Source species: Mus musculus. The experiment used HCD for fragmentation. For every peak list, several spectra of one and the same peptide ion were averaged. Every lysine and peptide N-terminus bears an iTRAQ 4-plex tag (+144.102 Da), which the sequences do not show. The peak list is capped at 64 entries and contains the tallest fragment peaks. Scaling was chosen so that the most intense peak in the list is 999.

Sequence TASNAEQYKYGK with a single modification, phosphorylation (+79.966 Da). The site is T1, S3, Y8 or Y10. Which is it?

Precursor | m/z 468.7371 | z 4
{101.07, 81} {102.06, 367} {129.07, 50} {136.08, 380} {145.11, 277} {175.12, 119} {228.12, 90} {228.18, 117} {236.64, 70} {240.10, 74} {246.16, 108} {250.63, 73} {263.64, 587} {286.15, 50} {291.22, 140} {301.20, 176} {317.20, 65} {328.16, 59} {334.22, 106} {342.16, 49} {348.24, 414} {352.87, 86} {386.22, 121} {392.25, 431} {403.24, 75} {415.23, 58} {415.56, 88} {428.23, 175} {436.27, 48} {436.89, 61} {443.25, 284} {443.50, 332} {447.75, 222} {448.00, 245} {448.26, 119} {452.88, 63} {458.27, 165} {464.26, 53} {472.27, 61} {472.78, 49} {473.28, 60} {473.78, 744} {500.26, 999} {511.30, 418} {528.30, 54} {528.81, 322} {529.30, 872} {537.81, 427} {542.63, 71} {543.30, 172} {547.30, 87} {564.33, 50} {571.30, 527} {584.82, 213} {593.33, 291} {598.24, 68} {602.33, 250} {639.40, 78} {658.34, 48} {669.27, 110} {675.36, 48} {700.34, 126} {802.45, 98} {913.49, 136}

Result: site S3, TAS[+79.9663]NAEQYKYGK. The signal assigned to b1 at 246.16 and b2 at 317.20 is compatible with S3 and not with T1. The assignment to S3 agrees with y5²⁺ at 473.78, y6²⁺ at 537.81 and y7²⁺ at 602.33, while the assignment to Y8 does not. Modification at S3 explains y4²⁺ at 392.25, y5²⁺ at 473.78 and y6²⁺ at 537.81; modification at Y10 does not.

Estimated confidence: 98%
What each peak is: 101.07 Imm-Q; 102.06 Imm-E; 136.08 Imm-Y; 145.11 cleaved tag; 246.16 b1; 291.22 y1; 317.20 b2; 348.24 y2; 386.22 b3-H3PO4; 392.25 y4²⁺; 436.27 internal YK; 473.78 y5²⁺; 500.26 b4-H3PO4; 511.30 y3; 529.30 y6-NH3²⁺; 537.81 y6²⁺; 564.33 internal QYK; 571.30 b5-H3PO4; 593.33 y7-H2O²⁺; 598.24 b4; 602.33 y7²⁺; 669.27 b5; 700.34 b6-H3PO4